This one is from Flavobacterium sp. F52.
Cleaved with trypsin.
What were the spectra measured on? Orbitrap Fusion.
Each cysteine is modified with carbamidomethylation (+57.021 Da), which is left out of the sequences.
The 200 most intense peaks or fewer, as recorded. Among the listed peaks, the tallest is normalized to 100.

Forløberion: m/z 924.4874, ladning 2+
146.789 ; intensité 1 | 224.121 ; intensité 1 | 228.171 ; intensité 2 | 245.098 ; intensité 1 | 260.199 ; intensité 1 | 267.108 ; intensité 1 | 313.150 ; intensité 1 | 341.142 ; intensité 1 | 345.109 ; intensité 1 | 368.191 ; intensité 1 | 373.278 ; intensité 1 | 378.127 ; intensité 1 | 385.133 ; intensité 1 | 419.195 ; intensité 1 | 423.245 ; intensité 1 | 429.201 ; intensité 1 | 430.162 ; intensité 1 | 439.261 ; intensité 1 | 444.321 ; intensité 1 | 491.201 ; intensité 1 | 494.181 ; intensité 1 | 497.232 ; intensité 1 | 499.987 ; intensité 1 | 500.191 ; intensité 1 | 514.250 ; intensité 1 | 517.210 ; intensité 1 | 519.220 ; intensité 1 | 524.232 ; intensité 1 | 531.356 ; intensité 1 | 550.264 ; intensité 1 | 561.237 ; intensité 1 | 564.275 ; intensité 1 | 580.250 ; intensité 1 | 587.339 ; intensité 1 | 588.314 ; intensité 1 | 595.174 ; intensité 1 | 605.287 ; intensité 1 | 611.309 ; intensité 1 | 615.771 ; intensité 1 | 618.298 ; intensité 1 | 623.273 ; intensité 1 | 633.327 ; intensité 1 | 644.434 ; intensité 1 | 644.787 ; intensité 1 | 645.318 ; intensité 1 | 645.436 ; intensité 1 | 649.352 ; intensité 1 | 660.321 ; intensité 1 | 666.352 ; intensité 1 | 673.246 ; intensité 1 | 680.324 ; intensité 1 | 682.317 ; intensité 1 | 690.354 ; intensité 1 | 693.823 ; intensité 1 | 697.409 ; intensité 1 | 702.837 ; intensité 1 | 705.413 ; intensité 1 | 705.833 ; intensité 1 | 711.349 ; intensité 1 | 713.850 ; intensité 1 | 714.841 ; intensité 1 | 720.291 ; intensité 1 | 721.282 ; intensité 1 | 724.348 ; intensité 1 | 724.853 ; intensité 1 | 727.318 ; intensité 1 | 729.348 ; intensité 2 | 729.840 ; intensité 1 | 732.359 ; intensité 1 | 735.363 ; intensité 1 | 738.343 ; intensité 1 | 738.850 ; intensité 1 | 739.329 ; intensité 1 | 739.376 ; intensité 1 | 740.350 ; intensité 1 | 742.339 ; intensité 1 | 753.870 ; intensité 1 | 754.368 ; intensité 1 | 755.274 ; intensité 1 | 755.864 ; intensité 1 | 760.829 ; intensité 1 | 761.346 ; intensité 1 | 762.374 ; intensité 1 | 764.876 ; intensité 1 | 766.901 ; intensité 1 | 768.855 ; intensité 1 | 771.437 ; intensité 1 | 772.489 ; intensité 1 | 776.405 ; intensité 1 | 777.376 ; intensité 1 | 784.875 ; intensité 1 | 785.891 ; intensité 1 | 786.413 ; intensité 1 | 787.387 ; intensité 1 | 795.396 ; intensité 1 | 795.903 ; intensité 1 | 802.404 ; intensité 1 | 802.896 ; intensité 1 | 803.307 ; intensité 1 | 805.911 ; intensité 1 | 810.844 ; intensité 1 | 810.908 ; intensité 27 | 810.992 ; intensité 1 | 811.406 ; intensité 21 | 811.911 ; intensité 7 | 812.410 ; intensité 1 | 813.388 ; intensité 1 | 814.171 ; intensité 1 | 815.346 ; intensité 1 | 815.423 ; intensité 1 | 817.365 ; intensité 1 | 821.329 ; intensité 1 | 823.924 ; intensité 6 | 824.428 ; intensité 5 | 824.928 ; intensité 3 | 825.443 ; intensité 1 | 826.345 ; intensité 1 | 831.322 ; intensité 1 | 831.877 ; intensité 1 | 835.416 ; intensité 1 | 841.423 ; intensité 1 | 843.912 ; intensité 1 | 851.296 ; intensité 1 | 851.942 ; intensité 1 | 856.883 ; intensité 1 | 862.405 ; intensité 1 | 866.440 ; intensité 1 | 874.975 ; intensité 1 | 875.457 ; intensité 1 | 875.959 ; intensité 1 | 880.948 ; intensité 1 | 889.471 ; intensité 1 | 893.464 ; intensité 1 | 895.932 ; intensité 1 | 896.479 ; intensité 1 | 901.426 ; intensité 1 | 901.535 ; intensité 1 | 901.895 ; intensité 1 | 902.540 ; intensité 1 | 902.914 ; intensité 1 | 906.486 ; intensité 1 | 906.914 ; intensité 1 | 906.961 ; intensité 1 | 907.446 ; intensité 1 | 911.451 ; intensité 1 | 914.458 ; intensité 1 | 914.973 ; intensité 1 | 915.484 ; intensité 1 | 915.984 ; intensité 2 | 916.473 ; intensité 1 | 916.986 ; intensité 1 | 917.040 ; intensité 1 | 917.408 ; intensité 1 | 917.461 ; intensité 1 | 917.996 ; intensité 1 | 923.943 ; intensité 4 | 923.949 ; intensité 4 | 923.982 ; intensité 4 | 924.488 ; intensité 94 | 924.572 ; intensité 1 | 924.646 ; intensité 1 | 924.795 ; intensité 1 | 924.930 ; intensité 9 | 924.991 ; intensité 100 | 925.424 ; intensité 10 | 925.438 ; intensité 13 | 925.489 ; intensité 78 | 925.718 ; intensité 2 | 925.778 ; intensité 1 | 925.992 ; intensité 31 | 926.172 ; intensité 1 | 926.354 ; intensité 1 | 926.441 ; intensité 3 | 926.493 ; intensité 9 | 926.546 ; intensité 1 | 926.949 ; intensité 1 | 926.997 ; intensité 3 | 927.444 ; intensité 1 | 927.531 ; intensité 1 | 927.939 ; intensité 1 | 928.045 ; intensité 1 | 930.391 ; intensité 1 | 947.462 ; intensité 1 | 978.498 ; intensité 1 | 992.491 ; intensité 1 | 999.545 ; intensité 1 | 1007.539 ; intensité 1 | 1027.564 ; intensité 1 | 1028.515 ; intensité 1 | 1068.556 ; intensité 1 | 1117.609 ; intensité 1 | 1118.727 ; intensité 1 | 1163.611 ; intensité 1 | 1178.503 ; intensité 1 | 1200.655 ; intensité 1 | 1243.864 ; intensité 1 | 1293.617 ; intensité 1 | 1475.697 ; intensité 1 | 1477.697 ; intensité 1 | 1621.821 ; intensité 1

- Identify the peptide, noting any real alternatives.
  VKPNEYTDEQLSALIK - confident, 99%

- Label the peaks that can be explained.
  924.488 p++, 810.908 y14++, 811.406 y14++ M+1, 811.911 y14++ M+2, 915.984 p-NH3++, 729.348 b13-H2O++, 228.171 b2, 812.410 y14++ M+3, 702.837 b12++, 693.823 b12-H2O++, 802.404 y14-NH3++, 762.374 y13++, 1117.609 y10, 772.489 y7, 439.261 b4, 444.321 y4, 1475.697 b13, 373.278 y3, 738.850 b13++ M+1, 729.840 b13-NH3++, 785.891 b14-H2O++, 753.870 y13-NH3++, 531.356 y5, 866.440 y15-NH3++, 644.434 y6, 999.545 y9-NH3, 738.343 b13++, 947.462 b8, 901.535 y8, 260.199 y2, 754.368 y13-NH3++ M+1

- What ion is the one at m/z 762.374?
  Peak at m/z 762.374, assigned y13++: the last 13 residues (NEYTDEQLSALIK), charge 2+.

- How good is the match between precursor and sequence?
  The deviation from the calculated m/z of 924.4911 is -4.0 ppm.

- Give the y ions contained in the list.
  y2, y3, y4, y5, y6, y7, y8, y10, y13 and y14.

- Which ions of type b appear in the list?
  b2, b4, b8, b12 and b13.